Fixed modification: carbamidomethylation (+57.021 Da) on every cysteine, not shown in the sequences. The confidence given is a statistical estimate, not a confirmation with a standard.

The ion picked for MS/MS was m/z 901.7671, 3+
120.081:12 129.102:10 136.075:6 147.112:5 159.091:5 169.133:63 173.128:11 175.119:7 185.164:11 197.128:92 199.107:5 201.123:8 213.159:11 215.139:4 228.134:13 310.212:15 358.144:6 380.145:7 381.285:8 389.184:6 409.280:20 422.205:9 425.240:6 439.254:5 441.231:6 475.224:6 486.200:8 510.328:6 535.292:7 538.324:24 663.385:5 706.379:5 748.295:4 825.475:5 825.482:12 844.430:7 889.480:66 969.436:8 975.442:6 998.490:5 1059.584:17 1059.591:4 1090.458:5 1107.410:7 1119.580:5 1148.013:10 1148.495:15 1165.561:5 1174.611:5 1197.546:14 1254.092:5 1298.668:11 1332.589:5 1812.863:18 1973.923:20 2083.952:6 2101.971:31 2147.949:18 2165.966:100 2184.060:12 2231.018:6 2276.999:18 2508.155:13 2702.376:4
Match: PVIVEPMEQFDDEDGLPEKLM(ox)QK
Confidence: confident
Other possibilities: none close
Modifications: oxidation on M21; Chemical formula: C118H187N27O41S2; Theoretical neutral mass: 2702.2819 Da; Cleavages seen: 12 of 22; Protein's organism: Homo sapiens
Fragment ions: y18 at 2165.97; b2 at 197.13; y7 at 889.48; a2 at 169.13; y18-CH4SO at 2101.97; b5 at 538.32; b4 at 409.28; y19-H2O at 2277.00; y18-H2O at 2147.95; y9 at 1059.58; b3 at 310.21; y20^2+ at 1197.55; immonium F at 120.08; y7-CH4SO at 825.48; internal-VI at 213.16; internal-VI-CO at 185.16; y1-H2O at 129.10; y19^2+ at 1148.01; y3 at 422.21; a4 at 381.29; internal-PMEQ at 486.20; y16^2+ at 969.44; y4 at 535.29; internal-LM(ox)Q at 389.18; internal-EPM at 358.14; y19-CH4SO at 2231.02; a5 at 510.33; internal-IVEP at 439.25; y10 at 1174.61; y1 at 147.11; y5 at 663.39; y21^2+ at 1254.09; internal-PMEQFD at 748.30

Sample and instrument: Source organism: Homo sapiens. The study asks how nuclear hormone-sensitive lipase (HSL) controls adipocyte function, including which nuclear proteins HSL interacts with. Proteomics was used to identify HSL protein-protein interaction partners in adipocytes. The sample was digested using trypsin. Spectra from Q Exactive. Fragment peaks have been charge-reduced to 1+ wherever their charge could be determined.